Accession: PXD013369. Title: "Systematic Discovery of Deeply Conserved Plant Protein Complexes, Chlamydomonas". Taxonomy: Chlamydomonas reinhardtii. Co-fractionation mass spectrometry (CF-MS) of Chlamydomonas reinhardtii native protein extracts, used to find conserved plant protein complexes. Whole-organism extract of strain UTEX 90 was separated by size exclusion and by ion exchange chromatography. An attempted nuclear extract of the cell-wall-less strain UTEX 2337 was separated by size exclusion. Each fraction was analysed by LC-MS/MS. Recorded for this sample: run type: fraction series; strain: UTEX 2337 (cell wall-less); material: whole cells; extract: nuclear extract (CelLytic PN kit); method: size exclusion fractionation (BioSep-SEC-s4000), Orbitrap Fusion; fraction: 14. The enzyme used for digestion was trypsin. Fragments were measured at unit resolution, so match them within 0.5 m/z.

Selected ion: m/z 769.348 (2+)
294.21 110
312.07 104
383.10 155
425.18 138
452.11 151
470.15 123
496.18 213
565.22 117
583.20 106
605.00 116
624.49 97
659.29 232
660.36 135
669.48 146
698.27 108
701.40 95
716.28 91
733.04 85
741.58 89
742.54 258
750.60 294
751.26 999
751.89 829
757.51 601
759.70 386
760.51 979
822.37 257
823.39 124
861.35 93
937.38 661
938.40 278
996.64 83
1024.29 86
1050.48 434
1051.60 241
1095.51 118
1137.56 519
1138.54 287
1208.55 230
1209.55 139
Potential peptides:
#1 EAEASLDYYAMFK (confidence 99%)
Modifications: none
Chemical formula: C70H100N14O23S
Calculated mass: 1536.6806 Da
Matched intensity: 58%
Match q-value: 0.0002
Source protein: Pyruvate kinase (CHLRE_12g533550v5, A8IVR6)
Species: Chlamydomonas reinhardtii
Neutral mass: 1536.681 Da
Peak labels: y2 at 294.21 | b3-H2O at 312.07 | b4-H2O at 383.10 | y3 at 425.18 | b5-H2O at 470.15 | y4 at 496.18 | b6-H2O at 583.20 | y10²⁺ at 605.00 | y5 at 659.29 | y11²⁺ at 669.48 | b7-H2O at 698.27 | b7 at 716.28 | parent-H2O²⁺ at 760.51 | y6 at 822.37 | y6 iso1 at 823.39 | b8-H2O at 861.35 | y7 at 937.38 | y7 iso1 at 938.40 | y8 at 1050.48 | y8 iso1 at 1051.60 | b10-H2O at 1095.51 | y9 at 1137.56 | y9 iso1 at 1138.54 | y10 at 1208.55 | y10 iso1 at 1209.55